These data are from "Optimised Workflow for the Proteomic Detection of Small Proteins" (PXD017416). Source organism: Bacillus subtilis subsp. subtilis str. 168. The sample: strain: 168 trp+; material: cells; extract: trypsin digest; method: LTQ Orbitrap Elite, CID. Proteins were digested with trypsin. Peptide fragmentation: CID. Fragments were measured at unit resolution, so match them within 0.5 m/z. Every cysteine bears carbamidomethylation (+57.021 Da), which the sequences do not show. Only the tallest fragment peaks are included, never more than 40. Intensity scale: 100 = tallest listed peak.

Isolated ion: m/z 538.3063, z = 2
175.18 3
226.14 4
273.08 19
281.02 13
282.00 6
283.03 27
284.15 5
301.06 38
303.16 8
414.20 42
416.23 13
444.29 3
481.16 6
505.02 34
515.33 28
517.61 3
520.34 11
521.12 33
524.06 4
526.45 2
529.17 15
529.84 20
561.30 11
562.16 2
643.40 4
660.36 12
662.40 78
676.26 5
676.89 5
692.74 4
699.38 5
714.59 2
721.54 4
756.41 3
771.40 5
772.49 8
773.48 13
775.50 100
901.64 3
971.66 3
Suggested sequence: NWLFVLQR
Estimated confidence: 99%
Mods: none
Precursor error: +0.6 ppm
Backbone bonds with an ion: 6 of 7
Taxon: Bacillus subtilis
Observed mass: 1074.598 Da
Order taken from the database: N1-W2
Peak assignments: y1 175.18, a2 273.08, b2-H2O 283.03, b2 301.06, y2 303.16, b3 414.20, y3 416.23, y4 515.33, precursor-H2O++ 529.17, b4 561.30, b4 iso1 562.16, b5-NH3 643.40, b5 660.36, y5 662.40, b6-NH3 756.41, b6 773.48, y6 775.50, b7 901.64